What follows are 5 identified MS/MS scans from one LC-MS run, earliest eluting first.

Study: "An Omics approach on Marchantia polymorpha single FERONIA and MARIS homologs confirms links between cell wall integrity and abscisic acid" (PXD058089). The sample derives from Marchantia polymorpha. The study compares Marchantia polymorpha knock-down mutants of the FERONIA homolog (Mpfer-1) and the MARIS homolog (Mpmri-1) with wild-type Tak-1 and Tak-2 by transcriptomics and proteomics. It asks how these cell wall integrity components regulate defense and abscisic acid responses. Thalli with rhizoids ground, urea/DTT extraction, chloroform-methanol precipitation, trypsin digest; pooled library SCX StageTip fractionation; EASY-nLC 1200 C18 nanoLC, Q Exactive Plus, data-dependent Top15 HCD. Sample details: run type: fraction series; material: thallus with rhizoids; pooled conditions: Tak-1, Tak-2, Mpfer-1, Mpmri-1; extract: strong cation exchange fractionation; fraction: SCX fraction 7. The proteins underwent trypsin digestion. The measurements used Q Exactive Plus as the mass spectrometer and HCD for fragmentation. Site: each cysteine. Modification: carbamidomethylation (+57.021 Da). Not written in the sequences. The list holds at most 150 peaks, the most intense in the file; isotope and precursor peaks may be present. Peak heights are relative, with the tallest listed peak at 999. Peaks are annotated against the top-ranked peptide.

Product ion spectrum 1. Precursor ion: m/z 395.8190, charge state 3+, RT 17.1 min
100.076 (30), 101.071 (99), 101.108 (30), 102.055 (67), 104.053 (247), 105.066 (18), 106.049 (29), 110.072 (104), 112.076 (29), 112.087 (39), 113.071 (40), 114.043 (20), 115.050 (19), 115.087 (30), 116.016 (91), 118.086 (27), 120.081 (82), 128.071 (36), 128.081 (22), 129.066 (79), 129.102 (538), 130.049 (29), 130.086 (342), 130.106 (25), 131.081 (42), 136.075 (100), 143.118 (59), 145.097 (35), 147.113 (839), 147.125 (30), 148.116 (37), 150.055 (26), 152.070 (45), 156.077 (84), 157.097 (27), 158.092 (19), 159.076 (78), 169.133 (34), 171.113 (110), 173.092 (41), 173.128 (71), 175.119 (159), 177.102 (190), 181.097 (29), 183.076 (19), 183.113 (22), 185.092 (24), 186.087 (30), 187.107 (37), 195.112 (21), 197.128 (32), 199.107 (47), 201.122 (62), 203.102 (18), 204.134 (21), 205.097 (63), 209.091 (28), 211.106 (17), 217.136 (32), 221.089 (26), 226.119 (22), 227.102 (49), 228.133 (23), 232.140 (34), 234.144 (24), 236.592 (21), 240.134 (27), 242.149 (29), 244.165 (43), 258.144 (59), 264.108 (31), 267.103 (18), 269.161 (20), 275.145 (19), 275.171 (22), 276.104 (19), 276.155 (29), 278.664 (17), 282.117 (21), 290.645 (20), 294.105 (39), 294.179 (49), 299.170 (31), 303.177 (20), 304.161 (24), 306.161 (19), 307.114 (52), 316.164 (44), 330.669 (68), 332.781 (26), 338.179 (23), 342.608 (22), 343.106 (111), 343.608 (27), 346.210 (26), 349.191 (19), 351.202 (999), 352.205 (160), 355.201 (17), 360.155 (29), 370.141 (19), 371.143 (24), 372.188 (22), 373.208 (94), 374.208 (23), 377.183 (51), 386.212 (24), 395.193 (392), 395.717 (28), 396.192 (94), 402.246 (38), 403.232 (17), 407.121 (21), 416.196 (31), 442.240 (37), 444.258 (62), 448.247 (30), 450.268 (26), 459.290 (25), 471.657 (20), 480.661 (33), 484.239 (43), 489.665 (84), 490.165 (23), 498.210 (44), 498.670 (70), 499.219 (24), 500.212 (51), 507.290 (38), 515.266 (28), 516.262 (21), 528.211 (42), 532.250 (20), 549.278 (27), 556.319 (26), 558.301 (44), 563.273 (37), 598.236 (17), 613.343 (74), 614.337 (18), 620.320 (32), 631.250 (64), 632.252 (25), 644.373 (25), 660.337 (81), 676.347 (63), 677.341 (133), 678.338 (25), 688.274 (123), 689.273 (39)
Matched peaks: y1 = 147.113 | y2 = 276.155 | y3 = 373.208 | y3++ = 187.107 | b3++ = 201.122 | b4 = 516.262 | b6++ = 407.121 | y1-H2O = 129.102 | y1-NH3 = 130.086 | y2-H2O = 258.144 | y3-H2O = 355.201 | y4-H2O = 484.239 | a2 = 217.136 | imm. K = 101.108 | imm. E = 102.055 | imm. M = 104.053 | imm. R-NH3 = 112.087 | y1-H2O iso1 = 130.106 | y1 iso1 = 148.116 | y3 iso1 = 374.208
Call: MLRDDEPEK, carrying an iron(III) ion in place of three protons (+52.911 Da) at an undetermined site
ID confidence: very likely
Neutral mass: 1184.435 Da

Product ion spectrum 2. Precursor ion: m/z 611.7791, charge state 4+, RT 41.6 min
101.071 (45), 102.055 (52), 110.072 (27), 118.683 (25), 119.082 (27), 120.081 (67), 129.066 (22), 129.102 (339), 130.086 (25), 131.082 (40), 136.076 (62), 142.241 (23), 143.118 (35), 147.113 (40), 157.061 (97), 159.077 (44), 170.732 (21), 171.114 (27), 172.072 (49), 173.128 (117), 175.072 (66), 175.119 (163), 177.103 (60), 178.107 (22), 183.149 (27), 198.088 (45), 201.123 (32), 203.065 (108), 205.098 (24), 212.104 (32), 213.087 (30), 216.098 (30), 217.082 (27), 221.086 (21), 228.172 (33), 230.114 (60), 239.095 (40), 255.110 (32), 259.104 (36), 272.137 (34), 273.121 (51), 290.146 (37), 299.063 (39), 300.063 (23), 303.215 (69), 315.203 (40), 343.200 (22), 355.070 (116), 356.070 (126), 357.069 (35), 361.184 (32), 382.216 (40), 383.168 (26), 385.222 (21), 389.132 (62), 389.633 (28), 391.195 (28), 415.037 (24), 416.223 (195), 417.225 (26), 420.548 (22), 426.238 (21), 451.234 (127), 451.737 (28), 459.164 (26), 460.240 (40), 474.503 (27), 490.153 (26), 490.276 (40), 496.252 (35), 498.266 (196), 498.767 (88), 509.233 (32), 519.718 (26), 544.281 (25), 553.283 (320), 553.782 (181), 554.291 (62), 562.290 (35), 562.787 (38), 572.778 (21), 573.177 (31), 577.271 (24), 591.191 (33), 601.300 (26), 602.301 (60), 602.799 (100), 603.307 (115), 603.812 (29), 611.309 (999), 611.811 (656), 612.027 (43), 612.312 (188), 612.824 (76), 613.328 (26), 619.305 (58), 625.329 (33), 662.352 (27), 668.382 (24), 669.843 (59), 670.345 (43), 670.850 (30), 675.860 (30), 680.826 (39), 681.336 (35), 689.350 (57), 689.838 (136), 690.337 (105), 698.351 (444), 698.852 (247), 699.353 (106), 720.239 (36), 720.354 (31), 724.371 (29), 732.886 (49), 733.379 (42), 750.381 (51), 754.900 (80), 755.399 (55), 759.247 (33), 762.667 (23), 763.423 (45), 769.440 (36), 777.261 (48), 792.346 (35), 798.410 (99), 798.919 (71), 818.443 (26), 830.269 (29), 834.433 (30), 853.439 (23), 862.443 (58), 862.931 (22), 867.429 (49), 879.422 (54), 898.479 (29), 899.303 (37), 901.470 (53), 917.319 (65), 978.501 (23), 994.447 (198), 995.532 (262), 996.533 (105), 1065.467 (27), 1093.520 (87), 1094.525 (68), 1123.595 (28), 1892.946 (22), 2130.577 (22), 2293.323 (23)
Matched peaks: y1 = 147.113 | y2 = 303.215 | y5 = 668.382 | y6 = 769.440 | y6++ = 385.222 | y7 = 898.479 | y8 = 995.532 | y8++ = 498.266 | y9 = 1123.595 | y9++ = 562.290 | y11++ = 669.843 | y12++ = 698.351 | y13++ = 754.900 | y14++ = 798.410 | y16++ = 862.443 | b2 = 203.065 | b6 = 591.191 | b7 = 720.239 | b8 = 777.261 | y1-H2O = 129.102 | y1-NH3 = 130.086 | y8-NH3 = 978.501 | y9-H2O++ = 553.283 | y12-H2O++ = 689.350 | y12-NH3++ = 689.838 | y16-H2O++ = 853.439 | b6-H2O = 573.177 | b8-H2O = 759.247 | b9-H2O = 830.269 | b10-H2O = 917.319 | a2 = 175.072 | internal GAS-H2O = 198.088 | internal GAS = 216.098 | internal GNT-H2O = 255.110 | internal GNT = 273.121 | internal GDDT = 389.132 | imm. Q = 101.071 | imm. E = 102.055 | imm. H = 110.072 | y8++ iso1 = 498.767 | y9-H2O++ iso1 = 553.782 | y9++ iso1 = 562.787 | y11++ iso1 = 670.345 | y11++ iso2 = 670.850 | y12-NH3++ iso1 = 690.337 | y12++ iso1 = 698.852 | y12++ iso2 = 699.353 | y13++ iso1 = 755.399 | y8 iso1 = 996.533
Call: SDGDDTEGASLGNTQPETHLDRK isolated at M+1
ID confidence: near certain
Modified residues: none
Chemical formula: C97H155N31O43
Monoisotopic mass: 2442.0895 Da
Bond coverage: 15 of 22
Neutral mass: 2443.087 Da (M+1 peak)
Residues whose order the peaks leave open: S1-D2, G3-T6, N13-T14, H19-D21

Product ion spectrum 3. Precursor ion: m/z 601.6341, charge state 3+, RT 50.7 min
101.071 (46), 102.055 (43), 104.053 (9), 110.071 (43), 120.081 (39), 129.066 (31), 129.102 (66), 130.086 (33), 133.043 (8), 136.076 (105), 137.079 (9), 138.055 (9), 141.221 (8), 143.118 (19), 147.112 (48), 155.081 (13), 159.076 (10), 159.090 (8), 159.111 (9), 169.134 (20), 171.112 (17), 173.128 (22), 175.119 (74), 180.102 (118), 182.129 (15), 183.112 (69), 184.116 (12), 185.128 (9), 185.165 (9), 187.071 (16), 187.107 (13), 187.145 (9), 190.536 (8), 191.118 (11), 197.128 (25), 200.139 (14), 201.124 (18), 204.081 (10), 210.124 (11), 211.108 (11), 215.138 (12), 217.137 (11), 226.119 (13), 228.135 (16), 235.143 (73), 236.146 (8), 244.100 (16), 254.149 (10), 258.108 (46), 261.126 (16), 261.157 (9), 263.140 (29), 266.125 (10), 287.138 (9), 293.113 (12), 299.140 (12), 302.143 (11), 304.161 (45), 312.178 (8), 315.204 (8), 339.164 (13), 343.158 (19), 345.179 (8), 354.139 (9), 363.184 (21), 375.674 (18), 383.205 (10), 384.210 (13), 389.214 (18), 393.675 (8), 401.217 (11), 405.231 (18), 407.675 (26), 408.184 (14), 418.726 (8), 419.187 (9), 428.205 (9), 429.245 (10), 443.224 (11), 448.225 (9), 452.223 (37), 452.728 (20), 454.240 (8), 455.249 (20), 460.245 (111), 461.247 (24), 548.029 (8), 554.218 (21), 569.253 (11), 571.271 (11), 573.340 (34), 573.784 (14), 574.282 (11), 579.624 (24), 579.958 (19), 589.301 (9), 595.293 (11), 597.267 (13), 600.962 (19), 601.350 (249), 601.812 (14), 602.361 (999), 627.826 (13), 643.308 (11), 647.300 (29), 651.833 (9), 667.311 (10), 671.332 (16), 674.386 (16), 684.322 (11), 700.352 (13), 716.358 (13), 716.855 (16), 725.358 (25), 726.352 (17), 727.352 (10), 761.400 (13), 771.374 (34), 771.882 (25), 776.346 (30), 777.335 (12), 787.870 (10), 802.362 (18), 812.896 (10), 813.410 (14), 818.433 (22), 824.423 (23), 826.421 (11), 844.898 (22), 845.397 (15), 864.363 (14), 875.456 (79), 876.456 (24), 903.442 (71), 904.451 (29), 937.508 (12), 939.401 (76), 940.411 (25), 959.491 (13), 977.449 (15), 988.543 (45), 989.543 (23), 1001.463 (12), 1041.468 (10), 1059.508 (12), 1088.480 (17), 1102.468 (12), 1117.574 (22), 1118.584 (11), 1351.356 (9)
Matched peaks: y1 = 175.119 | y3 = 389.214 | y4 = 460.245 | y5 = 573.340 | y6 = 674.386 | y7 = 761.400 | y8 = 818.433 | y9 = 875.456 | y10 = 988.543 | y11 = 1117.574 | y12++ = 627.826 | y13++ = 671.332 | y15++ = 771.374 | y16++ = 844.898 | b2 = 261.126 | b6++ = 343.158 | b7++ = 407.675 | b10 = 1041.468 | y4-NH3 = 443.224 | y16-CH4SO++ = 812.896 | b2-CH4SO = 197.128 | parent-CH4SO+++ = 579.958 | parent-H2O+++ = 595.293 | internal LGG = 228.135 | internal ESH = 354.139 | imm. E = 102.055 | imm. M = 104.053 | imm. H = 110.071 | y4 iso1 = 461.247 | y15++ iso1 = 771.882 | y16++ iso1 = 845.397 | y9 iso1 = 876.456 | y10 iso1 = 989.543 | y11 iso1 = 1118.584
Call: LM[+15.9949]AESHELGGSTIAVDR isolated at M+1
ID confidence: very likely
Modified residues: oxidation on M2
Chemical formula: C74H124N22O28S
Monoisotopic mass: 1800.8676 Da
Bond coverage: 14 of 16
From protein: RRM domain-containing protein (AXG93_2789s1050, A0A176W9Z5)
Organism: Marchantia polymorpha
Neutral mass: 1801.880 Da (M+1 peak)
Residues whose order the peaks leave open: A3-E4, V15-D16

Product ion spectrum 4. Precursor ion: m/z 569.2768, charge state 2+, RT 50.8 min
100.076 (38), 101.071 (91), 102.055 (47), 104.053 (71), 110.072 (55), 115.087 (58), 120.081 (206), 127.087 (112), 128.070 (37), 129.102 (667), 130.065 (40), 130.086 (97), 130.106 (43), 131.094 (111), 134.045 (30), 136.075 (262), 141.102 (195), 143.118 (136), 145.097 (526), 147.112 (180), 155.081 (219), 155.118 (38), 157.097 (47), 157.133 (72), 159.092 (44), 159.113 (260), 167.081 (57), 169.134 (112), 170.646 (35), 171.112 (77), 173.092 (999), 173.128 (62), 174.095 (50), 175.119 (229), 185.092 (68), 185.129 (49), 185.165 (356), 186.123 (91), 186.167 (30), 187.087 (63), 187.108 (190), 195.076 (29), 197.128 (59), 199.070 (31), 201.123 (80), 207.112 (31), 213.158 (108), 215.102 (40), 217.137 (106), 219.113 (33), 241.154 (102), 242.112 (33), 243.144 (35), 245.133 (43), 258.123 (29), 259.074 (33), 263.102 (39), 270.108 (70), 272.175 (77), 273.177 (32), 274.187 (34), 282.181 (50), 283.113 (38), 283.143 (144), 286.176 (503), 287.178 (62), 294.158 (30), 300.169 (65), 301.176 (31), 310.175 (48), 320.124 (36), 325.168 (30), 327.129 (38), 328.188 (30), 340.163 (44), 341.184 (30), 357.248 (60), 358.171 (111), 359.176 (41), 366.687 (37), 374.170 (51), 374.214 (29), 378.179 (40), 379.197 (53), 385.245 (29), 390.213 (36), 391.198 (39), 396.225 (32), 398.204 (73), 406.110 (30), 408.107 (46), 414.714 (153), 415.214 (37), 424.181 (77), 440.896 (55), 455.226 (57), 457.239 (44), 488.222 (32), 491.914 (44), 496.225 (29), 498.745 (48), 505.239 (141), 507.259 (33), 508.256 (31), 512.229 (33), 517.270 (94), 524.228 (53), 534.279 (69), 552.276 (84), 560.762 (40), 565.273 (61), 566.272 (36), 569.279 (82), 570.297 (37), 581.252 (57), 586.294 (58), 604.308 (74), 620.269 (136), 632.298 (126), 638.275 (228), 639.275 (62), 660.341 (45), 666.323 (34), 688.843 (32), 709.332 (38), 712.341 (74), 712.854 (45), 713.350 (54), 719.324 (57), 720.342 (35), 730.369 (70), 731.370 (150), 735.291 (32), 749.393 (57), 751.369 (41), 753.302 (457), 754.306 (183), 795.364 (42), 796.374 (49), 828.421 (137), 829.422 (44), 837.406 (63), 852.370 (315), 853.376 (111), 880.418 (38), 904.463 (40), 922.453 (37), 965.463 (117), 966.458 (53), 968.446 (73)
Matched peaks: y1 = 134.045 | y4 = 524.228 | y5 = 581.252 | y6 = 638.275 | y7 = 753.302 | y8 = 852.370 | y9 = 965.463 | b2 = 173.092 | b3 = 286.176 | b4 = 385.245 | y6-H2O = 620.269 | y7-H2O = 735.291 | b2-H2O = 155.081 | a2 = 145.097 | a4 = 357.248 | parent-NH3++ = 560.762 | internal GGK = 243.144 | internal LVD = 328.188 | internal DGGK = 358.171 | internal GGKF = 390.213 | internal KFD = 391.198 | imm. F = 120.081 | b2 iso1 = 174.095 | b3 iso1 = 287.178 | internal DGGK iso1 = 359.176 | y6 iso1 = 639.275 | y7 iso1 = 754.306 | y8 iso1 = 853.376 | y9 iso1 = 966.458
Call: TALVDGGKFDD
ID confidence: near certain
Modified residues: none
Chemical formula: C49H76N12O19
Monoisotopic mass: 1136.5350 Da
Error: +3.6 ppm
Bond coverage: 7 of 10
Neutral mass: 1136.539 Da
Residues whose order the peaks leave open: T1-A2, K8-D10

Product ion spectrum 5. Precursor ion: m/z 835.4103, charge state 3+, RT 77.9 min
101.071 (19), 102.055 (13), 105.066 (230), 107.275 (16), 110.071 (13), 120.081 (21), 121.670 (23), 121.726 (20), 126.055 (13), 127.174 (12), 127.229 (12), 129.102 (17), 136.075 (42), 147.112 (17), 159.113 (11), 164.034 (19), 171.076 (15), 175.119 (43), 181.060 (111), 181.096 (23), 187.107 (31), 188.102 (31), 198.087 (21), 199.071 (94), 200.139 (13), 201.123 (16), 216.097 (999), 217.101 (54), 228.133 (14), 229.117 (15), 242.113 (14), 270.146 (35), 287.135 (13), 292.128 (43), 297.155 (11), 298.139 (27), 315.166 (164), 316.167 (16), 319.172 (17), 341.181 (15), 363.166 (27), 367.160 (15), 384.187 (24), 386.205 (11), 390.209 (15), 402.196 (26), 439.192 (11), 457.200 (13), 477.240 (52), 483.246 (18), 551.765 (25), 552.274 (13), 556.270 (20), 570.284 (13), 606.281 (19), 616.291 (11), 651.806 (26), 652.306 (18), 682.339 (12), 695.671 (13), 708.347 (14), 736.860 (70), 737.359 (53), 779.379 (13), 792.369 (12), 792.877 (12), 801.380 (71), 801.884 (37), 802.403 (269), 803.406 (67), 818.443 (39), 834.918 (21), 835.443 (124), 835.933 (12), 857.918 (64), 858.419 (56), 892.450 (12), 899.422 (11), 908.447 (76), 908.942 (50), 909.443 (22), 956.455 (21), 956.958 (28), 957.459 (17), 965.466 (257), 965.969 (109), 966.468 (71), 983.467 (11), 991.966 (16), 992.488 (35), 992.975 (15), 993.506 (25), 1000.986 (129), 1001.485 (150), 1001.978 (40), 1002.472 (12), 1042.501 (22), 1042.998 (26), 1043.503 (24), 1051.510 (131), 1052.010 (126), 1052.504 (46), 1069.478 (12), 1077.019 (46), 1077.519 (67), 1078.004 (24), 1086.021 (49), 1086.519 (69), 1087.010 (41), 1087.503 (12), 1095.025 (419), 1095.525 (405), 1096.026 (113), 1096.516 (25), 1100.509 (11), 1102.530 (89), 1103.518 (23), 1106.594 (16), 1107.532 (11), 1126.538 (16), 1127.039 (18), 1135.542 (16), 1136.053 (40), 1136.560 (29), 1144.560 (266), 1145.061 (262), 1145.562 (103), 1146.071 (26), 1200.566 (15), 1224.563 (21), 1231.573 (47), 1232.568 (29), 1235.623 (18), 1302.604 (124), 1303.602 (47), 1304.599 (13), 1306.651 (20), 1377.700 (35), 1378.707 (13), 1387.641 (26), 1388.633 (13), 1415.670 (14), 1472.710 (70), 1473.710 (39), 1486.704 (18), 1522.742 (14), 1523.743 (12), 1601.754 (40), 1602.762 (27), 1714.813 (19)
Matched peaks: y1 = 175.119 | y3 = 319.172 | y4 = 390.209 | y5 = 477.240 | y6 = 606.281 | y8 = 802.403 | y9 = 965.466 | y10 = 1102.530 | y10++ = 551.765 | y11 = 1231.573 | y11++ = 616.291 | y12 = 1302.604 | y12++ = 651.806 | y13++ = 708.347 | y14 = 1472.710 | y14++ = 736.860 | y15 = 1601.754 | y15++ = 801.380 | y16++ = 857.918 | y17++ = 908.447 | y19++ = 1000.986 | y20++ = 1051.510 | y21++ = 1095.025 | y22++ = 1144.560 | b2 = 216.097 | b3 = 315.166 | b4 = 402.196 | y15-H2O++ = 792.369 | y18-H2O++ = 956.455 | y18-NH3++ = 956.958 | y20-H2O++ = 1042.501 | y21-H2O++ = 1086.021 | y22-NH3++ = 1136.053 | b2-H2O = 198.087 | b2-NH3 = 199.071 | b3-H2O = 297.155 | b3-NH3 = 298.139 | b4-H2O = 384.187 | b6-H2O = 556.270 | a2 = 188.102 | internal VS-CO = 159.113 | internal VS = 187.107 | internal QV-CO = 200.139 | internal VE-CO = 201.123 | internal QV = 228.133 | internal VE = 229.117 | internal TAN = 287.135 | imm. Q = 101.071 | imm. E = 102.055 | imm. H = 110.071 | imm. Y = 136.075 | b2 iso1 = 217.101 | b3 iso1 = 316.167 | y12++ iso1 = 652.306 | y14++ iso1 = 737.359 | y15-H2O++ iso1 = 792.877 | y15++ iso1 = 801.884 | y8 iso1 = 803.406 | y16++ iso1 = 858.419 | y17++ iso1 = 908.942 | y17++ iso2 = 909.443 | y18-NH3++ iso1 = 957.459 | y9 iso1 = 966.468 | y19++ iso1 = 1001.485 | y19++ iso2 = 1001.978 | y19++ iso3 = 1002.472 | y20-H2O++ iso1 = 1042.998 | y20-H2O++ iso2 = 1043.503 | y20++ iso1 = 1052.010 | y20++ iso2 = 1052.504 | y21-H2O++ iso1 = 1086.519 | y21++ iso1 = 1095.525 | y21++ iso2 = 1096.026 | y22-NH3++ iso1 = 1136.560 | y22++ iso1 = 1145.061 | y22++ iso2 = 1145.562 | y22++ iso3 = 1146.071 | y11 iso1 = 1232.568 | y12 iso1 = 1303.602 | y12 iso2 = 1304.599 | y14 iso1 = 1473.710 | y15 iso1 = 1602.762
Call: SQVSTANTLEGIAEHYPVESAGSR isolated at M+1
ID confidence: near certain
Modified residues: none
Chemical formula: C105H167N31O40
Monoisotopic mass: 2502.1987 Da
Bond coverage: 19 of 23
Neutral mass: 2503.209 Da (M+1 peak)
Residues whose order the peaks leave open: S1-Q2, A6-N7, P17-V18, G22-S23